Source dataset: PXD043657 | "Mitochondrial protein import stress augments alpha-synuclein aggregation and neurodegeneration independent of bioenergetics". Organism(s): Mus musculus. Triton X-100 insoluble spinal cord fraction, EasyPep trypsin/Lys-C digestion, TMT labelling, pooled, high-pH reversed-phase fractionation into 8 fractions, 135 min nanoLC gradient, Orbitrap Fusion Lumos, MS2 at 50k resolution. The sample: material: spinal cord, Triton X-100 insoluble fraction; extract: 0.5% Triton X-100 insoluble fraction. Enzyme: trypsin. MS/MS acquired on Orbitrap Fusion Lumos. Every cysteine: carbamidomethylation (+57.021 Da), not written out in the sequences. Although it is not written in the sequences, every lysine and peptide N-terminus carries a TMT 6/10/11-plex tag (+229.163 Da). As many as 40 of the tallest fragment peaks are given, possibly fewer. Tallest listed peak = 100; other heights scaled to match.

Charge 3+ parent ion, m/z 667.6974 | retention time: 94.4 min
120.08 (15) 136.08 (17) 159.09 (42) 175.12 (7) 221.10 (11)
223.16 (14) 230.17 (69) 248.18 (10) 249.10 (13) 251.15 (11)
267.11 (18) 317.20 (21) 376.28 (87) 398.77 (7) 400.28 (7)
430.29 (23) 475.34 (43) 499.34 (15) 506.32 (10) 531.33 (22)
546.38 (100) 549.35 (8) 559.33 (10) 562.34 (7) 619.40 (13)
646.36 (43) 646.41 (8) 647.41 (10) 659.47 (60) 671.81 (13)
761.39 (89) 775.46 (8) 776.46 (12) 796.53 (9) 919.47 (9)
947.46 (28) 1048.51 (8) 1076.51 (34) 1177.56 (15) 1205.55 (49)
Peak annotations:
376.28  y1
475.34  y2
546.38  y3
659.47  y4
796.53  y5
398.77  y5++
317.20  b1
430.29  b2
531.33  b3
646.36  b4
761.39  b5
947.46  b6
1076.51  b7
1205.55  b8
671.81  b9++
919.47  a6
1048.51  a7
1177.56  a8
223.16  int(HL-CO)
249.10  int(EH-H2O)
251.15  int(HL)
267.11  int(EH)
159.09  immonium W
230.17  cleaved tag
Top hit: SLTN[Deamidated]DWEEHLAVK - 0.99
Modified residues: deamidation on N4; Monoisotopic mass: 2000.0621 Da; Explained intensity: 83%; Protein match: Heat shock protein HSP 90-alpha (Hsp90aa1, P07901); Protein's organism: Mus musculus